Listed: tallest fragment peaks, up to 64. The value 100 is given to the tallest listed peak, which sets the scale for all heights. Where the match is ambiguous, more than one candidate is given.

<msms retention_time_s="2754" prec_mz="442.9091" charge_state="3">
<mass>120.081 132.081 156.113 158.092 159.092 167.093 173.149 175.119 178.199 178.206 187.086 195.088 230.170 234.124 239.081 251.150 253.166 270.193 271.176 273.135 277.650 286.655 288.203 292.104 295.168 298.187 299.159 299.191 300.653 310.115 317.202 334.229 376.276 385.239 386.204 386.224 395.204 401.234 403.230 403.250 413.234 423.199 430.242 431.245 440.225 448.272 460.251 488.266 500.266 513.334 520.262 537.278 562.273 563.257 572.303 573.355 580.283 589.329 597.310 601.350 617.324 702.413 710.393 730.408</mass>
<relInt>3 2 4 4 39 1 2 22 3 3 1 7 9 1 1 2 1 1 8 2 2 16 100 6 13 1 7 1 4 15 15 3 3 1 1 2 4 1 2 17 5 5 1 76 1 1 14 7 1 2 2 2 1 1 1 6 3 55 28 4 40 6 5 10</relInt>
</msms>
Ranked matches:
1) (tmt)-SNWLHGDIR (0.99)
Elemental formula: C56[13C]4H92N17[15N]O16; Calculated mass: 1325.7043 Da; Precursor error: +0.9 ppm; Intensity explained: 83%; Neutral mass: 1325.705 Da
Ions assigned:
| m/z | ion |
|---|---|
| 158.092 | y1-NH3 |
| 159.092 | imm(W) |
| 167.093 | int. HG-CO |
| 175.119 | y1 |
| 195.088 | int. HG |
| 230.170 | cleaved tag |
| 251.150 | int. LH |
| 270.193 | y2-H2O |
| 271.176 | y2-NH3 |
| 288.203 | y2 |
| 299.159 | y5^2+ |
| 310.115 | int. HGD |
| 317.202 | b1 |
| 386.204 | y3-NH3 |
| 403.230 | y3 |
| 403.250 | a2 |
| 413.234 | b2-H2O |
| 423.199 | int. LHGD |
| 431.245 | b2 |
| 440.225 | y7-NH3^2+ |
| 460.251 | y4 |
| 520.262 | b7^2+ |
| 580.283 | y5-NH3 |
| 589.329 | a3 |
| 597.310 | y5 |
| 617.324 | b3 |
| 702.413 | a4 |
| 710.393 | y6 |
| 730.408 | b4 |

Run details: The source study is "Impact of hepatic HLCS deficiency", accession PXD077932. Sample from Mus musculus. Cleavage enzyme: trypsin. Fragment spectra were generated by HCD and measured on Orbitrap Fusion Lumos.